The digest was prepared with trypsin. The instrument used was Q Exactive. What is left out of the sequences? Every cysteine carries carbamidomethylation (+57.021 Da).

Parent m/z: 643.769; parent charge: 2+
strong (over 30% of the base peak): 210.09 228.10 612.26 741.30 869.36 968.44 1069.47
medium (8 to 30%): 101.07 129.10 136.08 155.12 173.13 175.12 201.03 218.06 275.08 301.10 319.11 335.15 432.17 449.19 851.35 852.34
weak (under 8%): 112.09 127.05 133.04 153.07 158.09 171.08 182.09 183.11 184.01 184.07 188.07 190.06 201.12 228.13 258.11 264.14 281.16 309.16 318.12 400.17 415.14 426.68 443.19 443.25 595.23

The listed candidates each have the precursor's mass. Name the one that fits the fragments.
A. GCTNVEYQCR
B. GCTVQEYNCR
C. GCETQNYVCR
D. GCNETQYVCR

It's B: GCTVQEYNCR. Matched b and y ions per candidate: 6 for A, 10 for B, 4 for C and 4 for D.

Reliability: 0.99
Fragment matches: y6 at 869.36; y4 at 612.26; y5 at 741.30; y8 at 1069.47; y7 at 968.44; y6-NH3 at 852.34; y1 at 175.12; int TV-CO at 173.13; b2 at 218.06; b3-H2O at 301.10; immonium Q at 101.07; y3 at 449.19; y6-H2O at 851.35; y3-NH3 at 432.17; immonium Y at 136.08; b3 at 319.11; int NC at 275.08; y2 at 335.15; y2-NH3 at 318.12; a2 at 190.06; int TV-H2O at 183.11; int QE at 258.11; immonium C(cam) at 133.04; y1-NH3 at 158.09; y4-NH3 at 595.23; immonium R-NH3 at 112.09; int TV at 201.12; int VQ at 228.13; b4-H2O at 400.17